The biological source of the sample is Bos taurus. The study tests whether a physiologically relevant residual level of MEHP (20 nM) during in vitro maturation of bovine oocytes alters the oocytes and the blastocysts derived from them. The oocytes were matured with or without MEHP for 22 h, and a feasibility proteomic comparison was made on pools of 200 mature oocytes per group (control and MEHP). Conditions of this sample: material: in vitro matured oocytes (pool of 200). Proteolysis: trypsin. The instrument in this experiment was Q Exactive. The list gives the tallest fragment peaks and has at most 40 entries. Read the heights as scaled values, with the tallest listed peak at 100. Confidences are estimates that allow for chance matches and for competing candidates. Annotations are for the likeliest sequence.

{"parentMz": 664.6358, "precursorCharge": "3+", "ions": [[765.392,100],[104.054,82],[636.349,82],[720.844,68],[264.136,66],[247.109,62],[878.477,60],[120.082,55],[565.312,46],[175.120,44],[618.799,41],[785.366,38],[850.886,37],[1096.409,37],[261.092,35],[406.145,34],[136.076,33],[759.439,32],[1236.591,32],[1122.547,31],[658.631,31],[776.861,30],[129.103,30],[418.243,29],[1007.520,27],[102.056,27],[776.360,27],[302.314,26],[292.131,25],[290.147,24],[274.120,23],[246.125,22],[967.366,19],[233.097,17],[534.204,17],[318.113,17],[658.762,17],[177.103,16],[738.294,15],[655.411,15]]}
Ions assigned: y1 at 175.120, y2 at 290.147, y3 at 418.243, y4 at 565.312, y5 at 636.349, y6 at 765.392, y7 at 878.477, y8 at 1007.520, y9 at 1122.547, y10 at 1236.591, y10++ at 618.799, y12++ at 720.844, y13++ at 785.366, y14++ at 850.886, b2 at 292.131, y13-H2O++ at 776.360, b2-H2O at 274.120, b3-NH3 at 406.145, b4-H2O at 534.204, b6-H2O at 738.294, b8-H2O at 967.366, b9-H2O at 1096.409, a2 at 264.136, parent-H2O+++ at 658.631, internal ME-CO at 233.097, internal ME at 261.092, internal MEG at 318.113, imm E at 102.056, imm M at 104.054, imm F at 120.082, imm Y at 136.076, y13-H2O++ 13C at 776.861
Matches:
- QYMEGFNDELEAFKDR	0.99
Modified residues: none
Formula: C87H126N22O30S
Monoisotopic mass: 1990.8731 Da
Precursor mass error: +6.3 ppm
Protein match: Hsp90 co-chaperone Cdc37 (CDC37, Q5EAC6)
Protein positions: 249-264
Species: Bos taurus